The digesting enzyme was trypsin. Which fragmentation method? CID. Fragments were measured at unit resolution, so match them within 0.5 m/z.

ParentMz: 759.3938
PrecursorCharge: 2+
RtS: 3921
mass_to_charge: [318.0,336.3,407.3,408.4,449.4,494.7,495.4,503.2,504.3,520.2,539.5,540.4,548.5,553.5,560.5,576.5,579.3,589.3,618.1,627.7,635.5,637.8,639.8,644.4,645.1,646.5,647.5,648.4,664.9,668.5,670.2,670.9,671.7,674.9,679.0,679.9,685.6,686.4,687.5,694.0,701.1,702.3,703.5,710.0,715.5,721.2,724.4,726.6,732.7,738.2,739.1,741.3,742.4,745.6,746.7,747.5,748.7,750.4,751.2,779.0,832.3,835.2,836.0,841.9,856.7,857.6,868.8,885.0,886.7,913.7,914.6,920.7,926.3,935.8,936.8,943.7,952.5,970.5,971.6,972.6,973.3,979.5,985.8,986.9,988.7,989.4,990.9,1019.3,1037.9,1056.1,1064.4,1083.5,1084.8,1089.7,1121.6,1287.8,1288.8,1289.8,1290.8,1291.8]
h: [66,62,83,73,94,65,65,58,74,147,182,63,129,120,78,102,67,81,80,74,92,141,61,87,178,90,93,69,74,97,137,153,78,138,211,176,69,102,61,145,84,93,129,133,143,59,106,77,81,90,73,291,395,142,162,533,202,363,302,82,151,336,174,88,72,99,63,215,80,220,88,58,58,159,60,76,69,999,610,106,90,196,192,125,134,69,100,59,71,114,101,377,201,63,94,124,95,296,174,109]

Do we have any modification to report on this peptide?
Negative.

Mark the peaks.
553.5 -> y5, 668.5 -> y6, 856.7 -> y8, 913.7 -> y9, 970.5 -> y10, 1083.5 -> y11, 1287.8 -> y13, 710.0 -> y14 2+, 548.5 -> b5, 1121.6 -> b11, 1289.8 -> b13, 952.5 -> y10-H2O, 407.3 -> a4, 644.4 -> b7-H2O or y13 2+, 750.4 -> p-H2O 2+, 914.6 -> y9 13C, 971.6 -> y10 13C, 1288.8 -> y13 13C, 1290.8 -> b13 13C

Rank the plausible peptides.
VMGFIGGTSDRPAPI (99%)

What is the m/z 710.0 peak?
At m/z 710.0: y14 2+, corresponding to the last 14 residues (MGFIGGTSDRPAPI), charge 2+.

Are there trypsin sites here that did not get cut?
Zero.

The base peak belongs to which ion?
m/z 970.5 is due to y10, that is, the last 10 residues (GGTSDRPAPI), charge 1+.